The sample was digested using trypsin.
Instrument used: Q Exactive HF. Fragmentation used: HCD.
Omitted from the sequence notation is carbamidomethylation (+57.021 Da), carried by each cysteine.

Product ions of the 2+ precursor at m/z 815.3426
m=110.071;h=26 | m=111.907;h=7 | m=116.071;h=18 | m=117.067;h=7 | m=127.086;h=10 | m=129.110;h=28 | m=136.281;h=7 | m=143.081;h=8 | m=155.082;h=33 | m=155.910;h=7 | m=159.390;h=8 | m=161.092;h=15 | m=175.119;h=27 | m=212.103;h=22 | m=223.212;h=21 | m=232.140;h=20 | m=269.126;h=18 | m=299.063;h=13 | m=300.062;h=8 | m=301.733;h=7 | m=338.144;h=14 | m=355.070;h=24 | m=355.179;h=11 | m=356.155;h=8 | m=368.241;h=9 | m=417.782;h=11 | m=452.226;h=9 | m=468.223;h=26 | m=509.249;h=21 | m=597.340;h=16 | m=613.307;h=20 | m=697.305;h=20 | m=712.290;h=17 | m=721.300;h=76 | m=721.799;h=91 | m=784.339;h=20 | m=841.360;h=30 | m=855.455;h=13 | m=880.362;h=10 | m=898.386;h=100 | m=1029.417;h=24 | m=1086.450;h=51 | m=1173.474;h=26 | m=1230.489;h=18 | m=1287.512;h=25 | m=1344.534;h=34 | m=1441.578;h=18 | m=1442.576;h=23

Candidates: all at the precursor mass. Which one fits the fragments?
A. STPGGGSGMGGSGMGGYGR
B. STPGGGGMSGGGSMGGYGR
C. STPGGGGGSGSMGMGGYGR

A, which is STPGGGSGMGGSGMGGYGR.

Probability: 99%
Assignments: {"int. PG-CO": 127.086, "int. PG": 155.082, "a2": 161.092, "y1": 175.119, "int. PGG": 212.103, "y2": 232.140, "int. PGGG": 269.126, "int. PGGGS": 356.155, "y4": 452.226, "y5": 509.249, "y7": 697.305, "y17-H2O 2+": 712.290, "y17 2+": 721.300, "y17 2+ 13C": 721.799, "y8": 784.339, "y9": 841.360, "y10-H2O": 880.362, "y10": 898.386, "y11": 1029.417, "y12": 1086.450, "y13": 1173.474, "y14": 1230.489, "y15": 1287.512, "y16": 1344.534, "y17": 1441.578, "y17 13C": 1442.576}